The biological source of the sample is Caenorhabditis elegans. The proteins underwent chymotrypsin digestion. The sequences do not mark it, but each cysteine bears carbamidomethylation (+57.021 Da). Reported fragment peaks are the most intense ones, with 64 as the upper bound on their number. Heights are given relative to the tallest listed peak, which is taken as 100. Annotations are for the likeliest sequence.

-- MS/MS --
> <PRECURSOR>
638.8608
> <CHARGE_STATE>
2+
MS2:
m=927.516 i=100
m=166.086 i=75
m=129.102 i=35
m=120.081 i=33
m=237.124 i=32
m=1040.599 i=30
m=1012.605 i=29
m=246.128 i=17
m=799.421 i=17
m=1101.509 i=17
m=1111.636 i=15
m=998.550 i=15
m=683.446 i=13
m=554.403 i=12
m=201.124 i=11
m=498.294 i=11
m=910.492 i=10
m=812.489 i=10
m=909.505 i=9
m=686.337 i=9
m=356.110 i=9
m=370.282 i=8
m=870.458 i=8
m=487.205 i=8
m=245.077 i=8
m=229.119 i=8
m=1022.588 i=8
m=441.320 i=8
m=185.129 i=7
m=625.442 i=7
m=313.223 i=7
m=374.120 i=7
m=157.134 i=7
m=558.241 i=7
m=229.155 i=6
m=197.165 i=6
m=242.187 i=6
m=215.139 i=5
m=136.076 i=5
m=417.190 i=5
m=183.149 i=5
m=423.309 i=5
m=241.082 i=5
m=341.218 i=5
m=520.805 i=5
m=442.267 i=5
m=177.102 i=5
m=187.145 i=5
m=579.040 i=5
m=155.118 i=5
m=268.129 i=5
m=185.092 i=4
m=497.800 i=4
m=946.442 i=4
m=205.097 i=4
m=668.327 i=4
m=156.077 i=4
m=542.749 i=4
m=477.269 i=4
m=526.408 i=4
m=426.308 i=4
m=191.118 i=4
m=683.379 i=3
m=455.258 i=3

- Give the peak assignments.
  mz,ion
166.086,y1
237.124,y2
242.187,b2
370.282,b3
441.320,b4
554.403,b5
683.446,b6
812.489,b7
927.516,b8
1040.599,b9
520.805,b9²⁺
1111.636,b10
423.309,b4-H2O
909.505,b8-H2O
910.492,b8-NH3
455.258,b8-H2O²⁺
1022.588,b9-H2O
526.408,a5
1012.605,a9
157.134,AL-CO internal
185.129,AL internal
201.124,DL-CO internal
229.119,DL internal
245.077,ED internal
313.223,IKA internal
356.110,EED-H2O internal
374.120,EED internal
426.308,IKAL internal
442.267,KALE internal
487.205,LEED internal
120.081,imm. F

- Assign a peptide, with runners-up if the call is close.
  1. KIKALEEDLAF (prob. 99%)

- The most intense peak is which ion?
  m/z: 927.516 | Ion: b8 | Description: the first 8 residues (KIKALEED), charge 1+